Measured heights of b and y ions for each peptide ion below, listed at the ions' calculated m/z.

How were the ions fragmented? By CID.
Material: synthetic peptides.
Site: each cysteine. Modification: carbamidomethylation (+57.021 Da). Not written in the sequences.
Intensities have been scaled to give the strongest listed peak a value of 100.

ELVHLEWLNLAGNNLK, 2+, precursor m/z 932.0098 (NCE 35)
260.197	1	y2+
342.202	1	b3+
374.240	4	y3+
422.238	1	y8++
478.780	1	y9++
479.261	18	b4+
488.283	6	y4+
545.304	38	y5+
567.801	2	b9++
571.819	1	y10++
592.345	31	b5+
616.341	33	y6+
624.343	1	b10++
636.341	1	y11++
659.861	1	b11++
688.372	2	b12++
721.388	36	b6+
729.425	20	y7+
745.394	2	b13++
761.412	65	y13++
802.415	9	b14++
810.946	15	y14++
843.468	67	y8+
858.957	15	b15++
907.467	29	b7+
956.552	45	y9+
1020.551	37	b8+
1134.594	16	b9+
1142.632	77	y10+
1247.678	27	b10+
1271.674	100	y11+
1318.715	31	b11+
1375.737	7	b12+
1384.758	55	y12+
1489.780	6	b13+
1521.817	11	y13+
1603.823	4	b14+
1620.886	1	y14+
1716.907	4	b15+

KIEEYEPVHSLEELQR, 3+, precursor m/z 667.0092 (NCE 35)
242.186	3	b2+
303.178	2	y2+
371.229	3	b3+
394.219	1	y6++
396.692	1	b6++
416.262	11	y3+
437.735	1	y7++
445.219	1	b7++
500.271	3	b4+
506.265	46	y8++
545.304	15	y4+
555.799	3	y9++
563.282	29	b9++
604.325	37	y10++
606.798	21	b10++
663.335	1	b5+
663.340	1	b11++
674.347	19	y5+
727.862	12	b12++
750.378	24	y12++
787.431	25	y6+
792.377	31	b6+
792.383	31	b13++
814.899	24	y13++
848.925	6	b14++
874.463	61	y7+
879.421	53	y14++
889.430	2	b7+
912.954	4	b15++
935.963	100	y15++
988.499	41	b8+
1011.522	14	y8+
1110.590	1	y9+
1125.557	1	b9+
1207.643	10	y10+
1212.589	1	b10+
1325.674	1	b11+
1336.686	1	y11+
1454.716	1	b12+
1499.749	1	y12+
1583.759	1	b13+
1696.843	1	b14+

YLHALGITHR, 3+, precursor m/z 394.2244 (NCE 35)
156.593	3	y2++
175.119	4	y1+
207.116	10	y3++
243.129	1	b4++
263.658	2	y4++
277.155	9	b2+
292.169	5	y5++
299.671	1	b5++
312.178	9	y2+
328.182	1	b6++
348.711	2	y6++
384.230	13	y7++
413.226	32	y3+
414.214	10	b3+
435.248	2	b8++
452.759	100	y8++
485.251	1	b4+
503.777	2	b9++
509.301	11	y9++
526.310	2	y4+
583.331	7	y5+
598.335	2	b5+
655.356	9	b6+
696.415	5	y6+
767.452	2	y7+
768.440	5	b7+
869.488	1	b8+
904.511	1	y8+

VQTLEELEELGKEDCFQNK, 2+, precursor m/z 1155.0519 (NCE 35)
329.182	1	b3+
389.214	2	y3+
442.266	2	b4+
536.283	9	y4+
563.253	1	y9++
571.309	4	b5+
684.317	2	y11++
685.364	2	b12++
696.313	48	y5+
700.351	6	b6+
748.838	2	y12++
805.380	2	y13++
807.399	3	b14++
811.340	24	y6+
813.435	12	b7+
869.901	3	y14++
887.414	1	b15++
934.423	4	y15++
940.383	31	y7+
942.478	13	b8+
990.965	4	y16++
1041.488	34	y17++
1068.478	28	y8+
1071.520	20	b9+
1081.999	3	b18++
1125.499	100	y9+
1184.604	13	b10+
1238.583	40	y10+
1241.626	8	b11+
1367.626	36	y11+
1369.721	8	b12+
1496.669	30	y12+
1498.764	23	b13+
1609.753	17	y13+
1613.791	40	b14+
1738.795	14	y14+
1773.821	3	b15+
1867.838	7	y15+
1920.890	6	b16+
1980.922	1	y16+

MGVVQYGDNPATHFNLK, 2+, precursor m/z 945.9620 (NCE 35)
288.138	10	b3+
374.240	10	y3+
387.206	7	b4+
464.256	7	y8++
515.265	10	b5+
521.277	27	y9++
521.308	27	y4+
607.302	2	y11++
658.367	36	y5+
678.328	14	b6+
688.833	8	y12++
735.349	9	b7+
752.863	20	y13++
759.346	31	b14++
759.415	31	y6+
802.397	59	y14++
816.367	9	b15++
830.452	8	y7+
850.376	39	b8+
872.909	16	b16++
880.442	14	y16++
927.505	87	y8+
964.419	8	b9+
1041.548	73	y9+
1061.472	2	b10+
1132.509	9	b11+
1156.575	16	y10+
1213.596	100	y11+
1233.557	11	b12+
1370.616	17	b13+
1376.659	74	y12+
1504.718	17	y13+
1517.684	16	b14+
1603.786	3	y14+
1631.727	5	b15+
1744.811	5	b16+